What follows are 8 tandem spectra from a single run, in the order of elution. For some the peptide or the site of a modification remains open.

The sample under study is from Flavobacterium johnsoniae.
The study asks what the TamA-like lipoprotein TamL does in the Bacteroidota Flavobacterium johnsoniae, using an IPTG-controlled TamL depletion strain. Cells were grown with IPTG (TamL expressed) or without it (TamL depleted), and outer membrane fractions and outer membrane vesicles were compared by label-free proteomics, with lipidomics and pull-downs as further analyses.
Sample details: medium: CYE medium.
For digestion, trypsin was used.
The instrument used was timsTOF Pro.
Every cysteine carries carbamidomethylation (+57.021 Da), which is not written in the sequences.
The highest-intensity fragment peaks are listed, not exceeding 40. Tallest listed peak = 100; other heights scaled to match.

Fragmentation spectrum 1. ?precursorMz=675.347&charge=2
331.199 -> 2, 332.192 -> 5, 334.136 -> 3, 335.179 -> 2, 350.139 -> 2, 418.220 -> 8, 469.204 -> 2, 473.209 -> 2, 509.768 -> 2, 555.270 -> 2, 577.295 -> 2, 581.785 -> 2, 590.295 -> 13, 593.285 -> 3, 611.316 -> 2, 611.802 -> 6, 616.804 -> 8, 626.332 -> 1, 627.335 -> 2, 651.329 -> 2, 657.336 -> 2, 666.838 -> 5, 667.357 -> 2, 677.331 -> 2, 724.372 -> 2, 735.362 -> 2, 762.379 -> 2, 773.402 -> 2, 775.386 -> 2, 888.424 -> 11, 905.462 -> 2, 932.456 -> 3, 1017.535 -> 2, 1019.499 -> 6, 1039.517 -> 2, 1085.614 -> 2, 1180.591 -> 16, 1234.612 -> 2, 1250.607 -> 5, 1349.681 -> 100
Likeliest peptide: VAYKDFAHSPSK
Chance of being right: 99%
Other possibilities: -
PTMs: none; Order not shown by the fragments: Y3-K4, A7-H8, P10-K12
Marked peaks:
331.199	y3
577.295	b5
581.785	y10-NH3 2+
590.295	y10 2+
593.285	b11-H2O 2+
616.804	y11-H2O 2+
626.332	y6
666.838	parent-NH3 2+
724.372	b6
773.402	y7
888.424	y8
932.456	b8
1019.499	b9
1250.607	y11
1349.681	parent

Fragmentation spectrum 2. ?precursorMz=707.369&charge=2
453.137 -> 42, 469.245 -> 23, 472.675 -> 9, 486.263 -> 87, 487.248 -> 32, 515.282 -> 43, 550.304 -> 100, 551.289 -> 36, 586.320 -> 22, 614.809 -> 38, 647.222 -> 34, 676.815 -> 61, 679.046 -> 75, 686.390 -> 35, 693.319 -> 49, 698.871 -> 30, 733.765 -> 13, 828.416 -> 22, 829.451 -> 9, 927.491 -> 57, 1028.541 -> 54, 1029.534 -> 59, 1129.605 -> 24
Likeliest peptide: VANTTVVGADPQNK
Chance of being right: 90%
Other possibilities: -
PTMs: none; Species: Flavobacterium johnsoniae; Order not shown by the fragments: V1-N3, V7-D10, P11-K14
Marked peaks:
469.245	b5-H2O
486.263	y4
487.248	b5
586.320	b6
828.416	y8
927.491	y9
1028.541	y10
1129.605	y11

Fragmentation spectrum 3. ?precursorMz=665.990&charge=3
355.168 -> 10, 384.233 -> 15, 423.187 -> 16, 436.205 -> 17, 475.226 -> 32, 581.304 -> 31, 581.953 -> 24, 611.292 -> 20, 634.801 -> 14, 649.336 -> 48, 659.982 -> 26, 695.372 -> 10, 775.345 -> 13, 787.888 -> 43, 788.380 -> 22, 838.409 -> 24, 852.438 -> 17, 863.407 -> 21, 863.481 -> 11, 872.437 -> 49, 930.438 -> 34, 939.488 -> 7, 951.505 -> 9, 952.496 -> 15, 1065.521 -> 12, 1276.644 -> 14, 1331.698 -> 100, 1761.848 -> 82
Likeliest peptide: SFSTSGGVAHNVGTSFSTPR
Chance of being right: 75%
Other possibilities: -
Marked peaks:
423.187	b4
659.982	parent-H2O 3+
852.438	y8
872.437	y18-H2O 2+
951.505	y9
1065.521	y10
1761.848	y18

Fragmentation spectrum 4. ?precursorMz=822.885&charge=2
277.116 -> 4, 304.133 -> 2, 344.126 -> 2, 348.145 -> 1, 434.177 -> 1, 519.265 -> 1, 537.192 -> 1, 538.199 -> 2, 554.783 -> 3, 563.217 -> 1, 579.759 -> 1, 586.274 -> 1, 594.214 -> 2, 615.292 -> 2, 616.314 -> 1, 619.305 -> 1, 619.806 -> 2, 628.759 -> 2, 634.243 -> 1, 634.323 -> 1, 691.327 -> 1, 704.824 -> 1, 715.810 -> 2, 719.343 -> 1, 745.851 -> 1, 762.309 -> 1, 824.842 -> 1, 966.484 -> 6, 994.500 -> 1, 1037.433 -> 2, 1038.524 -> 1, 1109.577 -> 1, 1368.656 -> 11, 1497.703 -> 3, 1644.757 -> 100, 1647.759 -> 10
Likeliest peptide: FEMEAADKDFAATAK
Chance of being right: 99%
Other possibilities: -
PTMs: none; Order not shown by the fragments: D7-D9, F10-K15
Marked peaks:
277.116	b2
519.265	y10 2+
537.192	b4
554.783	y11 2+
619.305	y12 2+
619.806	y12 2+ isotope
966.484	y9
1037.433	b9
1368.656	y13
1497.703	y14
1644.757	parent

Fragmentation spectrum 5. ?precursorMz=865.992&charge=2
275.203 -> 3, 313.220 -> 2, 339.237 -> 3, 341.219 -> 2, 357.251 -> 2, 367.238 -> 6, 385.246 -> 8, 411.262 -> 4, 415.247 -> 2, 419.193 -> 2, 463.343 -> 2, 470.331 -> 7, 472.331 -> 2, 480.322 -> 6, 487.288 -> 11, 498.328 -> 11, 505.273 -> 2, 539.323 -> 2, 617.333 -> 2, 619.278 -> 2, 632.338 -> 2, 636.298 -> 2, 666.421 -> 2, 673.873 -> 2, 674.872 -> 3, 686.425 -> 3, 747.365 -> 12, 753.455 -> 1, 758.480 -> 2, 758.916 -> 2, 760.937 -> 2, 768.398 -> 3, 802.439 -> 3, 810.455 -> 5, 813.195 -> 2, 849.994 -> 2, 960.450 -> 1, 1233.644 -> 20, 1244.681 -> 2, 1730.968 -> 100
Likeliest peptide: ITIGLPASYEAKPDKK
Chance of being right: 99%
Other possibilities: -
PTMs: none; Species: Flavobacterium johnsoniae; Order not shown by the fragments: I1-T2, I3-G4, P6-A7, Y9-E10, A11-K12, P13-D14
Marked peaks:
275.203	y2
357.251	a4
367.238	b4-H2O
385.246	b4
419.193	internal PASY
470.331	a5
480.322	b5-H2O
487.288	y4
498.328	b5
617.333	y11 2+
619.278	internal PASYEA
666.421	b7
673.873	y12 2+
686.425	y6
753.455	b8
758.916	y14 2+
1233.644	y11
1244.681	b12
1730.968	parent

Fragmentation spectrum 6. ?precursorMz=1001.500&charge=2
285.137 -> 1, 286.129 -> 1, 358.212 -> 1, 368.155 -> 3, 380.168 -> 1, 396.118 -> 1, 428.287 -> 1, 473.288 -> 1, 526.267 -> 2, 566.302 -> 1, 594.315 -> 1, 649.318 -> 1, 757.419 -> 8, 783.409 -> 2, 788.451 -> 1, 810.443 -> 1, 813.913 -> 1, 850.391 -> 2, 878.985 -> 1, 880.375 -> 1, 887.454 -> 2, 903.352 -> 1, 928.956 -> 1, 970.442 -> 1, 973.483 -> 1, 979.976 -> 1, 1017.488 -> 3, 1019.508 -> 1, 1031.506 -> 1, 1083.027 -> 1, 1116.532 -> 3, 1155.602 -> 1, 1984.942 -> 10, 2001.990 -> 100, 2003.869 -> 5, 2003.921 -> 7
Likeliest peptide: HFLQSGLMAMEPQTGNIK
Chance of being right: 90%
Other possibilities: -
PTMs: none; Order not shown by the fragments: H1-F2, L3-Q4, S5-L7, M8-A9, P12-K18
Marked peaks:
285.137	b2
526.267	b4
757.419	y7
783.409	b7
1017.488	y9
1116.532	b10
2001.990	parent

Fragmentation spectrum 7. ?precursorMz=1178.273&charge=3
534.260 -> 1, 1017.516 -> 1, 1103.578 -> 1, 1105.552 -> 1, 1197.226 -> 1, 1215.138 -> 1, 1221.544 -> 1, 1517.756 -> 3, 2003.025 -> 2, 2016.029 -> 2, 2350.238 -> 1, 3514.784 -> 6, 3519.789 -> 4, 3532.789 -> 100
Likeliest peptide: TDGIFKDQTVLNNAPLQFGQAVGTGAGETALGDVK
Chance of being right: 60%
Other possibilities: -
Marked peaks:
534.260	b5
1017.516	y11
1105.552	b10
1517.756	b14
2003.025	b18
2016.029	y21
3532.789	parent

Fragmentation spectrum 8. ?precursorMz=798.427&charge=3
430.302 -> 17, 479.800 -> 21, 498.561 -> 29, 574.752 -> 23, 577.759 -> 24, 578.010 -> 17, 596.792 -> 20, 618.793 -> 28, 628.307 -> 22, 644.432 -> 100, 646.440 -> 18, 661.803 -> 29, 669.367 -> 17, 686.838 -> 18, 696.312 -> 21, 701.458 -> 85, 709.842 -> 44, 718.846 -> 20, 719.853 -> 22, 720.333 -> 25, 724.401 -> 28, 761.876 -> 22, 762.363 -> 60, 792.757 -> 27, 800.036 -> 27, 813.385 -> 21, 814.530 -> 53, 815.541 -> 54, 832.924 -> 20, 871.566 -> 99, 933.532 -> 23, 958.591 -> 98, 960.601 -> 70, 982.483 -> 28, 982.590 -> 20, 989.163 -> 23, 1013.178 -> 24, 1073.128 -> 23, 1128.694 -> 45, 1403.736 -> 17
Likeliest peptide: DKPMDELSSYVGISGLGLTLGLK
Chance of being right: 45%
Other possibilities: DKPMDELSSYVGISGLGLTLGIK 45%
The I/L forms fit the peaks equally well.
Marked peaks (first sequence):
430.302	y4
479.800	y10 2+
574.752	b10-H2O 2+
644.432	y6
661.803	b12 2+
701.458	y7
792.757	parent-NH3 3+
814.530	y8
871.566	y9
958.591	y10
982.483	b19 2+
1128.694	y12